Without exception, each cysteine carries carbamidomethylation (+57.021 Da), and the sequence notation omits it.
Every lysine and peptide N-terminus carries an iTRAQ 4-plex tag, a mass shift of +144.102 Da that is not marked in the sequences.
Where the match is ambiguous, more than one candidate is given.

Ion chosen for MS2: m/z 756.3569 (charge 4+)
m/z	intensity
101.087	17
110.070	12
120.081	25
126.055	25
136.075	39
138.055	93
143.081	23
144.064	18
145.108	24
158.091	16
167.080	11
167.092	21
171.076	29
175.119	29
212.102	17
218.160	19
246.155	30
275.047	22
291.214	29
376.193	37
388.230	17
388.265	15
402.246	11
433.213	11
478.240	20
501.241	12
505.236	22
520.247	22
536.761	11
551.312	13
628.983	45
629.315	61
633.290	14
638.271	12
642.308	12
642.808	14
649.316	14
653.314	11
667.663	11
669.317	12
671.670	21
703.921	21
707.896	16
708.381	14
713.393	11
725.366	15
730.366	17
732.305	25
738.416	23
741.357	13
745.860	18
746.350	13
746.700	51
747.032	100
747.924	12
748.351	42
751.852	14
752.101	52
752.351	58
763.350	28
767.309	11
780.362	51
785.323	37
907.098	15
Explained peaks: 175.119 [y1 +R], 376.193 [y3 +SN], 505.236 [y4 +E], 633.290 [y5 +Q], 780.362 [y6 +F], 763.350 [y11++], 746.700 [y16+++], 246.155 [b1 +T], 785.323 [b5], 642.308 [b8++ +PEK], 628.983 [b12+++], 748.351 [b15+++ +NED], 158.091 [y1-NH3], 638.271 [b4-H2O], 767.309 [b5-H2O], 218.160 [a1], 751.852 [p-H2O++++], 752.101 [p-NH3++++], 713.393 [internal PEKVD], 120.081 [imm(F)], 136.075 [imm(Y)], 145.108 [intact tag], 629.315 [b12+++ isotope], 642.808 [b8++ isotope], 747.032 [y16+++ isotope], 752.351 [p-NH3++++ isotope]
First choice: TYCSEPEKVDKDNEDFQESNR (99%)
Mods: only the fixed ones
Calculated mass: 3021.3987 Da
Mass error: -0.1 ppm
Cleavages seen: 10 of 20
Protein's organism: Homo sapiens
Stretches of unproven order: Y2-E5, P6-K8, V9-D10, K11-D12, N13-D15, S19-N20

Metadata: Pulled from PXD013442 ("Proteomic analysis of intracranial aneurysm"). The sample comes from Homo sapiens. The sample: material: brain vessel tissue; groups in itraq mix: control and three intracranial aneurysm subgroups (pooled). Enzymatic digestion was performed using trypsin. Note that the data were acquired on LTQ Orbitrap with HCD fragmentation.